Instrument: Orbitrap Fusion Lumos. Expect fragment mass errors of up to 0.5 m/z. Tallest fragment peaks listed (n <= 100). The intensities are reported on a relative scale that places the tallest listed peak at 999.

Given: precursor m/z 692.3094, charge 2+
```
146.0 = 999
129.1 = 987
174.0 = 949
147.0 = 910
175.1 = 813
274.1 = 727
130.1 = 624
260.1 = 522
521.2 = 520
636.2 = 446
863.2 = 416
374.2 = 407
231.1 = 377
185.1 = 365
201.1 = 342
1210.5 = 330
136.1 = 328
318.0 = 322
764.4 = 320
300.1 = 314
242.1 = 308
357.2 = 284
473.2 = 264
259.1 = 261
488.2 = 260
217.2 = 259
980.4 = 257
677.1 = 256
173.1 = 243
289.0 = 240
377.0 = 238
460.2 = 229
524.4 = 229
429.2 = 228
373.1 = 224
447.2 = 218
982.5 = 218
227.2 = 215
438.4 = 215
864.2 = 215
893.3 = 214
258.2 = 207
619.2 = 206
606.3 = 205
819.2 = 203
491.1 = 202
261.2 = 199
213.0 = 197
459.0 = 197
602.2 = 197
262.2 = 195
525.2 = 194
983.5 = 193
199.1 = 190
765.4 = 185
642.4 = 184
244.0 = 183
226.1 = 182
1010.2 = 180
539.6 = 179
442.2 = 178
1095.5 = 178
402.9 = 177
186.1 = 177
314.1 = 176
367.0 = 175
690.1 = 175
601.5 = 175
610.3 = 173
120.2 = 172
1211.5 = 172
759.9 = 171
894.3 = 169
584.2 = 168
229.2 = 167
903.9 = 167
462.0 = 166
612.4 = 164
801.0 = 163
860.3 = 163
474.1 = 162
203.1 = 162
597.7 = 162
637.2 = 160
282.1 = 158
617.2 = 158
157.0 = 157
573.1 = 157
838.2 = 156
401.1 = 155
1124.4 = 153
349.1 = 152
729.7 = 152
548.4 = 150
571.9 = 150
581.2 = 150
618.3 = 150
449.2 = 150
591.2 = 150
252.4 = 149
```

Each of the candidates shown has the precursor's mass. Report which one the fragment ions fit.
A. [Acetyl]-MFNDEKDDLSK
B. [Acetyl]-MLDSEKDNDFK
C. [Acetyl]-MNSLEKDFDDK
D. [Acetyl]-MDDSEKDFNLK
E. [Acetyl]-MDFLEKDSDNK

Answer D: [Acetyl]-MDDSEKDFNLK. Totals of matched b and y ions: 7 for A, 8 for B, 14 for C, 20 for D and 9 for E.

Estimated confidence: confident
Marked peaks: 260.1: y2; 374.2: y3; 521.2: y4; 636.2: y5; 764.4: y6; 893.3: y7; 447.2: y7²⁺; 980.4: y8; 1095.5: y9; 548.4: y9²⁺; 1210.5: y10; 174.0: b1; 289.0: b2; 491.1: b4; 863.2: b7; 1124.4: b9; 129.1: y1-H2O; 242.1: y2-H2O; 357.2: y3-NH3; 473.2: b4-H2O; 146.0: a1; 637.2: y5 iso1; 765.4: y6 iso1; 864.2: b7 iso1; 1211.5: y10 iso1